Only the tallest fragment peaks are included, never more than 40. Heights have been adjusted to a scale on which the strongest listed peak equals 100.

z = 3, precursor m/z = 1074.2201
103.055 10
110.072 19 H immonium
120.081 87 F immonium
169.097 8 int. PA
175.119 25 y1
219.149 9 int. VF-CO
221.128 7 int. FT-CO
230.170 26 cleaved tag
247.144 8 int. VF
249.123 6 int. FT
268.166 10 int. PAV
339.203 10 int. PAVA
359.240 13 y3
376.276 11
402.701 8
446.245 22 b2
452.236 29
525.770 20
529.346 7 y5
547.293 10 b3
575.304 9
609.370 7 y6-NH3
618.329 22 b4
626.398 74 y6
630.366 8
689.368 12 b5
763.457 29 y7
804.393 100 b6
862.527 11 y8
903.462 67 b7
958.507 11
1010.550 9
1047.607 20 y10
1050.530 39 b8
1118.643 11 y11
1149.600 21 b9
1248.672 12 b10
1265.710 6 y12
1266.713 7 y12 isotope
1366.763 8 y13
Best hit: [TMT6plex]-TDTAADVFVVFTDNETFAGQVHPAVALR
ID confidence: 99%
Modified residues: a TMT 6/10/11-plex tag on the N-terminus | Precursor error: -0.6 ppm | Explained intensity: 86% | Bond coverage: 19 of 27 | From protein: RNA-binding protein Ro60 (RO60, O08848) | Protein's organism: Mus musculus | Stretches of unproven order: T1-D2, F11-E15, G19-Q20, A24-V25, A26-L27

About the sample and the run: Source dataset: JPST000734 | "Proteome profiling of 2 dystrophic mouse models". Organism of origin: Mus musculus. Sample details: strain: C57BL/6 background; material: tibialis anterior muscle; health: mixed: healthy and Duchenne muscular dystrophy models; time: 16 weeks of age; multiplexed genotypes: wild type, mdx, mdx52 (3 mice each); fraction: IEF fraction 28. Proteins were proteolysed with trypsin. Note that the data were acquired on Q Exactive with HCD fragmentation.